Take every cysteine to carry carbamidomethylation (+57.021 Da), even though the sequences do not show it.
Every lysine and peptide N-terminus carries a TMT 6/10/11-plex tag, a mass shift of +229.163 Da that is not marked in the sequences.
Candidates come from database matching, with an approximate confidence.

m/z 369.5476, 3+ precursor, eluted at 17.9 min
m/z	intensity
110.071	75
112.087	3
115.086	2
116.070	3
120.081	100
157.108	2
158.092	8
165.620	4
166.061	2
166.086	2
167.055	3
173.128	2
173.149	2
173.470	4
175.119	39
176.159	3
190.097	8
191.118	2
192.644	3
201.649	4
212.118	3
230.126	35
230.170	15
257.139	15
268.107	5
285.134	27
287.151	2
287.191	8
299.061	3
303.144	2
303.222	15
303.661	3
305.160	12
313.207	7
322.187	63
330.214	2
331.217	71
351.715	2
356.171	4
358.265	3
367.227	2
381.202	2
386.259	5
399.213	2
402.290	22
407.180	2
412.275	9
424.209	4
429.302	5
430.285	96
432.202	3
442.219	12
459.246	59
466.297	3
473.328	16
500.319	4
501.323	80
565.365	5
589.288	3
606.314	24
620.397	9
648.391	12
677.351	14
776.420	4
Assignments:
175.119	y(1)
322.187	y(2)
459.246	y(3)
230.126	y(3)^2+
606.314	y(4)
303.661	y(4)^2+
677.351	y(5)
776.420	y(6)
331.217	b(1)
430.285	b(2)
501.323	b(3)
648.391	b(4)
157.108	y(1)-H2O
158.092	y(1)-NH3
305.160	y(2)-NH3
442.219	y(3)-NH3
589.288	y(4)-NH3
412.275	b(2)-H2O
303.222	a(1)
402.290	a(2)
473.328	a(3)
620.397	a(4)
257.139	int FH-CO
285.134	int FH
356.171	int AFH
432.202	int FHF
110.071	Imm-H
112.087	Imm-R-NH3
120.081	Imm-F
230.170	cleaved tag
Possible sequences:
  TVAFHFR [0.99]
Modifications: only the fixed ones
Elemental formula: C50[13C]4H80N13[15N]O11
Theoretical neutral mass: 1105.6236 Da
Precursor mass error: -2.3 ppm
Matched intensity: 88%
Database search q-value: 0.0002

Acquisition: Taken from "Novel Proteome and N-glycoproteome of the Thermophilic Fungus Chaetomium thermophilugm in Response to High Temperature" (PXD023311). Source organism: Thermochaetoides thermophila. The sample: strain: CGMCC 3.17990; material: mycelium; medium: CCM medium; time: 3 days growth; temperature: 30, 50 and 55 °C mixed in one TMT set; fraction: 15. Enzyme: trypsin. The peptide ions were fragmented by HCD; the mass spectrometer was Q Exactive Plus.